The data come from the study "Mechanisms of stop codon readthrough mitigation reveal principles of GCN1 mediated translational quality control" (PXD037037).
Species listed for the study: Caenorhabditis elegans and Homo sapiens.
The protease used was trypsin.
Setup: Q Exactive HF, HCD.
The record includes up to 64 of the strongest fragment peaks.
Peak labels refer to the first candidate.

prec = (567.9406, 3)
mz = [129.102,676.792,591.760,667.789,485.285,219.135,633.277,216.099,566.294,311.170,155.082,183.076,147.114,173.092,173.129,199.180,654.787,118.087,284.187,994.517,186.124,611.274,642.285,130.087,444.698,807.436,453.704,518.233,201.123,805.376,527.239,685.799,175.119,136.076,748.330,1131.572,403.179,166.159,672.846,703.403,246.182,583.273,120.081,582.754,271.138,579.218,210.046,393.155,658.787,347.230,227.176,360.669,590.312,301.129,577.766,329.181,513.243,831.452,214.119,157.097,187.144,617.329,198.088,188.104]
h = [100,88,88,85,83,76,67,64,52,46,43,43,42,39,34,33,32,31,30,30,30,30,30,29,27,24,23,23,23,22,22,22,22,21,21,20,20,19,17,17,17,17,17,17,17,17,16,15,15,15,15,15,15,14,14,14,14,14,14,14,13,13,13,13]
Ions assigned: -
Plausible peptides: no reliable match
Observed mass: 1700.800 Da